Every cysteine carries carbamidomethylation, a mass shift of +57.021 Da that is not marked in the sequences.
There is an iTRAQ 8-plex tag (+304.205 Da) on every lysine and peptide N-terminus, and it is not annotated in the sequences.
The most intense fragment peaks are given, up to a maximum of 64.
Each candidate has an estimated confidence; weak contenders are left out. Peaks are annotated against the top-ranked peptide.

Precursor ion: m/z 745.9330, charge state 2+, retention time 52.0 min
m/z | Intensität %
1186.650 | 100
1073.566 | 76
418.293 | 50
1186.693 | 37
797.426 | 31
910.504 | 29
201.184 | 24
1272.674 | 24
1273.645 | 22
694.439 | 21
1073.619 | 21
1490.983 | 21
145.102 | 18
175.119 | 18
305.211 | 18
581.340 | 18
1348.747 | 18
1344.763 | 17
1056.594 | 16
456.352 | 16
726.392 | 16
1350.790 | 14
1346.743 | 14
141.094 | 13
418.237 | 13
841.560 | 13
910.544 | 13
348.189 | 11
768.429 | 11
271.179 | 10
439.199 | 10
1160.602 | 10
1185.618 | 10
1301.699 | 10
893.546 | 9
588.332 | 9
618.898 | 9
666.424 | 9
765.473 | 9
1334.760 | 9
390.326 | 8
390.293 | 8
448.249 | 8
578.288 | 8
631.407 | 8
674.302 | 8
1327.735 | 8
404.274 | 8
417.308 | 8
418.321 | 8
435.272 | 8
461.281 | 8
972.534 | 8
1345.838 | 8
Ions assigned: y1 = 175.119, y2-NH3 = 271.179, cleaved tag = 305.211, internal YIA = 348.189, a1 = 390.293, y3-NH3 = 418.237, b1 = 418.293, y3 = 435.272, b3 = 694.439, y5 = 726.392, b4 = 765.473, y6 = 797.426, y7 = 910.504, b5-H2O = 910.544, b6 = 1056.594, y8 = 1073.566, b7-NH3 = 1186.650
Peptide call: LYIAYQFLR (confidence 99%)
Modified residues: only the fixed ones
Chemical formula: C66[13C]7H111N16[15N]O16
Precursor mass error: -5.7 ppm
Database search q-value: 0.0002
Taxon: Mus musculus

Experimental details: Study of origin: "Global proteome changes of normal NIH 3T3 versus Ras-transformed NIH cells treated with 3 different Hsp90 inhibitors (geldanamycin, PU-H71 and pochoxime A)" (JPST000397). The sample comes from Mus musculus. Recorded for this sample: material: cultured fibroblast cells; time: 24 h treatment; medium: DMEM with 10% fetal bovine serum; mixed in run: normal NIH-3T3 and Ras-transformed NIH-3T3 cells treated with vehicle (DMSO), geldanamycin, PU-H71 or pochoxime A. The proteins had been digested by trypsin. Acquisition was done on TripleTOF 5600.